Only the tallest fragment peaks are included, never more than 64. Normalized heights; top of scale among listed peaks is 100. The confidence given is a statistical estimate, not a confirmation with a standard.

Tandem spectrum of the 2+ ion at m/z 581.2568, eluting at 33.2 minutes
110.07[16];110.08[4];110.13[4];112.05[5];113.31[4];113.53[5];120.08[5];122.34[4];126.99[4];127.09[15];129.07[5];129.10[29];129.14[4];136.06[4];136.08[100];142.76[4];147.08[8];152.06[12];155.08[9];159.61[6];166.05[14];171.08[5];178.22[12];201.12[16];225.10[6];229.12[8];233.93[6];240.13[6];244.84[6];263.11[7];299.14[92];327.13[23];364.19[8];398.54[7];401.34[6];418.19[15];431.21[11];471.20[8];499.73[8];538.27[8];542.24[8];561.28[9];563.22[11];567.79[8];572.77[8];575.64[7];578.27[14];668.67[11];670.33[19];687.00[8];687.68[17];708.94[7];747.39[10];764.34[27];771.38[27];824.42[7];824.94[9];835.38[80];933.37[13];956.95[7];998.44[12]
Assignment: YYAGEFHKM[Oxidation]
Match confidence: near certain
Also possible: none in contention
Monoisotopic mass: 1160.4961 Da; Precursor mass error: +2.6 ppm; Explained intensity: 54%; Taxon: Homo sapiens; Neutral mass: 1160.499 Da; Stretches of unproven order: G4-E5, H7-K8
Annotation: 136.08: imm. Y, 299.14: a2, 835.38: y7, 764.34: y6, 771.38: y7-CH4SO, 327.13: b2, 110.07: imm. H, 418.19: y7²⁺, 166.05: y1, 578.27: y4, 998.44: y8, 431.21: y3, 471.20: int. GEFH, 499.73: y8²⁺, 120.08: imm. F, 129.07: int. AG

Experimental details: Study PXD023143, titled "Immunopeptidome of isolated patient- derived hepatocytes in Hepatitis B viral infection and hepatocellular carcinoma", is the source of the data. The biological material was derived from Homo sapiens. HLA-I immunoprecipitation from isolated hepatocytes; peptides eluted with 0.15% TFA, 10 kDa filtered, C18/HLB desalted; nanoLC (50 cm C18, 2 h gradient) on Orbitrap Fusion Lumos, positive mode, DDA with HCD fragmentation. Sample conditions: extract: HLA-I bound peptides (immunoprecipitation). Keep in mind that nobody digested this sample with a protease before measuring it. Spectra were acquired by HCD fragmentation; the instrument was Orbitrap Fusion Lumos.